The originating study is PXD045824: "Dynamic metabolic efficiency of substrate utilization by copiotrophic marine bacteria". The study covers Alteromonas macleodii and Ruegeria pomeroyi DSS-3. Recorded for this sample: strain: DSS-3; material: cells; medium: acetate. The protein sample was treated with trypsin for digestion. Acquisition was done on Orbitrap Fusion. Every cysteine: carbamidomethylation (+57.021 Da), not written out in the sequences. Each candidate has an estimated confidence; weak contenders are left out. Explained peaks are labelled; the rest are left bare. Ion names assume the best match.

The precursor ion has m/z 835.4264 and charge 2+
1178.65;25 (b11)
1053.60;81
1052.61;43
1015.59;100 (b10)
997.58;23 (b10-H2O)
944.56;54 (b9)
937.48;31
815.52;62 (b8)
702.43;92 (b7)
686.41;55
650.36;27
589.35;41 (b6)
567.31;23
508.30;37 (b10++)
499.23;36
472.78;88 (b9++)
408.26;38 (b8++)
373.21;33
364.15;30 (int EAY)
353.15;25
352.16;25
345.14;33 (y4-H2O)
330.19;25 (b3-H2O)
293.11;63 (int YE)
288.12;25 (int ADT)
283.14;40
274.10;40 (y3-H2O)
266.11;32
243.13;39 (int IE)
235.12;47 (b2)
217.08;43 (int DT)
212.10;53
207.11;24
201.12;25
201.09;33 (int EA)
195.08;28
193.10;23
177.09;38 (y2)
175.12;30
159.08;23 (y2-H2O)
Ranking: {"HPLVAAIIEAYEADTG": "high, 99%"}
Formula: C75H116N18O25
Monoisotopic mass: 1668.8359 Da
Precursor error: +1.4 ppm
Intensity explained: 61%
Cleavages seen: 8 of 15
Observed mass: 1668.838 Da
Stretches of unproven order: H1-P2, L3-A6, E12-D14, T15-G16